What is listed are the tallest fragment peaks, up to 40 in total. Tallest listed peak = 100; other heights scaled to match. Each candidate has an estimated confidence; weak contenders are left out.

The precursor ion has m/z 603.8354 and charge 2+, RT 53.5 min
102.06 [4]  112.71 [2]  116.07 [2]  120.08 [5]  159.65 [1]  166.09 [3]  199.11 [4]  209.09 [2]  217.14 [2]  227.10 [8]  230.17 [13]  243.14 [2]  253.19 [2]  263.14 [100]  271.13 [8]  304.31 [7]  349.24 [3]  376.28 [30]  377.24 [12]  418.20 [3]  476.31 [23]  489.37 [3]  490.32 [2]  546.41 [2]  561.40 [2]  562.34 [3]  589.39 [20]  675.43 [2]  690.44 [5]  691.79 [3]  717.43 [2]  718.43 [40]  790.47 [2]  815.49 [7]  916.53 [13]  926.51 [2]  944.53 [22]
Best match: [+229.1629]-FVLEPEPF [99%]
Elemental formula: C57[13C]4H88N9[15N]O15
Calculated monoisotopic mass: 1205.6535 Da
Mass error: +2.3 ppm
Matched intensity: 79%
Bond coverage: 7 of 7
Specificity: one end was not made by the enzyme
Stretches of unproven order: none
Labelled peaks:
  263.14 y2
  718.43 b4
  476.31 b2
  944.53 b6
  589.39 b3
  230.17 whole tag
  916.53 a6
  377.24 b1
  227.10 int. EP
  815.49 b5
  120.08 Imm-F
  690.44 a4
  199.11 int. EP-CO
  102.06 Imm-E
  166.09 y1
  349.24 a1
  561.40 a3
  209.09 int. EP-H2O
  243.14 int. LE

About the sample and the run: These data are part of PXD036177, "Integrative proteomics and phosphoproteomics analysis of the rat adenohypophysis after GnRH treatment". Biological source: Rattus norvegicus. Sample details: material: adenohypophysis; multiplexed conditions: negative control and GnRH (gonadorelin) treated. The proteins had been digested by trypsin. Run on Q Exactive HF, fragmented with HCD.